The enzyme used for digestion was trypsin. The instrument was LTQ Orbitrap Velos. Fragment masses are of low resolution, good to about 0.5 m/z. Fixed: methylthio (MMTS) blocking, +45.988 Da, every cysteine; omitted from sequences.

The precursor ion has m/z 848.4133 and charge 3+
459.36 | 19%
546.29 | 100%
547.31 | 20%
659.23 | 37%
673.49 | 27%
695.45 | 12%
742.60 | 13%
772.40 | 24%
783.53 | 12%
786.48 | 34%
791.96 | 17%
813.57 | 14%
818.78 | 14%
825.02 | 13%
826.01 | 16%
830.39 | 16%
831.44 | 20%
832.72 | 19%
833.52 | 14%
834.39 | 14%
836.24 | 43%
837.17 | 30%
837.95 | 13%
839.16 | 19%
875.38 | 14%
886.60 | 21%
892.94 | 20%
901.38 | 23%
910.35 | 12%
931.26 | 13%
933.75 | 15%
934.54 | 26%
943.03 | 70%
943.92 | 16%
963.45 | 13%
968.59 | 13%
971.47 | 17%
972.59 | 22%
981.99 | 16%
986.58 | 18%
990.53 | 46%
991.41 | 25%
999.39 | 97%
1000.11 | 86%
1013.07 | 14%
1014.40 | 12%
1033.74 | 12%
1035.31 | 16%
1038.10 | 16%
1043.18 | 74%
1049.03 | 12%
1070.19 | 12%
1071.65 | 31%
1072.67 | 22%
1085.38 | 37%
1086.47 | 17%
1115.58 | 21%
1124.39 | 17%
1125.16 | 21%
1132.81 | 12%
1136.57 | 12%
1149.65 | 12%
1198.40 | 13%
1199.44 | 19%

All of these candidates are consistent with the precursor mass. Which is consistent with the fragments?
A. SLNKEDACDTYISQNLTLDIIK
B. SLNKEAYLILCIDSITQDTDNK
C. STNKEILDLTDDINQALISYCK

C
Matches among the b and y ions: 6 for A, 5 for B and 18 for C.

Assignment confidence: 0.99
Fragment assignments: y3 459.36, y4 546.29, y4 iso1 547.31, y5 659.23, b12^2+ or b6 673.49, y6 772.40, b7 786.48, b16^2+ 886.60, b8 901.38, b17^2+ 943.03, y8 971.47, b18-H2O^2+ 990.53, b18^2+ 999.39, b19^2+ 1043.18, y9 1085.38, y9 iso1 1086.47, b10 1115.58